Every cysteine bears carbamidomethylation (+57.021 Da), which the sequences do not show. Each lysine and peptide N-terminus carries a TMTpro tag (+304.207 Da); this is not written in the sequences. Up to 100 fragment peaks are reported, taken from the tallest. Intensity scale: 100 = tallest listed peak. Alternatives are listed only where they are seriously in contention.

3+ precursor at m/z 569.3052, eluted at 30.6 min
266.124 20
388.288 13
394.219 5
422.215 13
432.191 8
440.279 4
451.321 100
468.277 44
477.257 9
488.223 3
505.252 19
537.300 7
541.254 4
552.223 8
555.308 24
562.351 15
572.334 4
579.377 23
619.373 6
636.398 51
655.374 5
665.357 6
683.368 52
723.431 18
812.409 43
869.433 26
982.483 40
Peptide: YSQEGNSGQK
Confidence: 99%
Mods: only the fixed ones
Chemical formula: C60[13C]14H118N16[15N]4O25
Calculated mass: 1704.8928 Da
Error: +0.6 ppm
Share of listed intensity explained: 74%
Cleavages seen: 9 of 9
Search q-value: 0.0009
Neutral mass: 1704.894 Da
Order not shown by the fragments: none
Ions assigned:
ion	m/z
a1+	440.28
y1+	451.32
b1+	468.28
b2-H2O+	537.30
b2+	555.31
y2-NH3+	562.35
y2+	579.38
y3-NH3+	619.37
y3+	636.40
a3+	655.37
b3-H2O+	665.36
b3+	683.37
y4+	723.43
b4+	812.41
b5+	869.43

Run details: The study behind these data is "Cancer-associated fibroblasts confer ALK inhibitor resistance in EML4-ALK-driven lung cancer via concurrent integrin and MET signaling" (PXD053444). The origin of the sample is Homo sapiens. Recorded for this sample: run type: fraction series; extract: whole proteome (no phospho-enrichment); tmt channels: vehicle (DMSO) or ALK inhibitor (AL1), monoculture or coculture with fibroblasts, 4 replicates each; fraction: 12. Proteolysis was carried out with trypsin. Instrument used: Q Exactive.